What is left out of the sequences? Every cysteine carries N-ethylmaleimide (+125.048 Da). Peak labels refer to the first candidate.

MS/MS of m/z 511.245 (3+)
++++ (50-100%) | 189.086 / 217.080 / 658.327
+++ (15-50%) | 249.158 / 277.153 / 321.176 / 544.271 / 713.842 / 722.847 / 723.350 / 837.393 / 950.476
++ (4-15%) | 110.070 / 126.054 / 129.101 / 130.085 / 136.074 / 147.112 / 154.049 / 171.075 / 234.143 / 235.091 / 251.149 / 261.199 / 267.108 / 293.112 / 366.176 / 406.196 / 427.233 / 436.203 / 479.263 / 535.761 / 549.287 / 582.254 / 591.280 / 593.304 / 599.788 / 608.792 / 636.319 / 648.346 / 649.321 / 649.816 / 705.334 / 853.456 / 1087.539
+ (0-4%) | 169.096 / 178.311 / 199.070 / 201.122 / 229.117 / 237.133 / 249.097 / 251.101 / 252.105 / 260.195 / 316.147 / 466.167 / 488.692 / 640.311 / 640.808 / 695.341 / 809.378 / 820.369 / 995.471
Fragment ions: {"147.112": "y1 +K", "234.143": "y2 +S", "321.176": "y3 +S", "436.203": "y4 +D", "549.287": "y5 +L", "636.319": "y6 +S", "723.350": "y7 +S", "837.393": "y8 +N", "950.476": "y9 +L", "1087.539": "y10 +H", "544.271": "y10^2+", "608.792": "y11^2+ +E", "406.196": "y11^3+", "658.327": "y12^2+ +V", "722.847": "y13^2+ +E", "217.080": "b2 +SE", "316.147": "b3 +V", "582.254": "b5 +EH", "809.378": "b7 +LN", "129.101": "y1-H2O", "130.085": "y1-NH3", "705.334": "y7-H2O", "820.369": "y8-NH3", "535.761": "y10-NH3^2+", "599.788": "y11-H2O^2+", "649.321": "y12-H2O^2+", "649.816": "y12-NH3^2+", "713.842": "y13-H2O^2+", "199.070": "b2-H2O", "189.086": "a2", "201.122": "internal SL", "229.117": "internal EV", "249.097": "internal EH-H2O", "251.149": "internal HL", "267.108": "internal EH", "366.176": "internal VEH", "479.263": "internal VEHL", "110.070": "imm. H"}
Candidate: SEVEHLNSSLDSSK (99%)
Calculated monoisotopic mass: 1530.7162 Da; Bond coverage: 13 of 13; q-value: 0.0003; Order not shown by the fragments: none

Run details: Organisms in this study: Yarrowia lipolytica and Rhodotorula toruloides. The sample: strain: IFO0880; material: cells; method: label-free data-dependent acquisition, Orbitrap Fusion Lumos. Proteins were digested with trypsin. Which fragmentation method? HCD.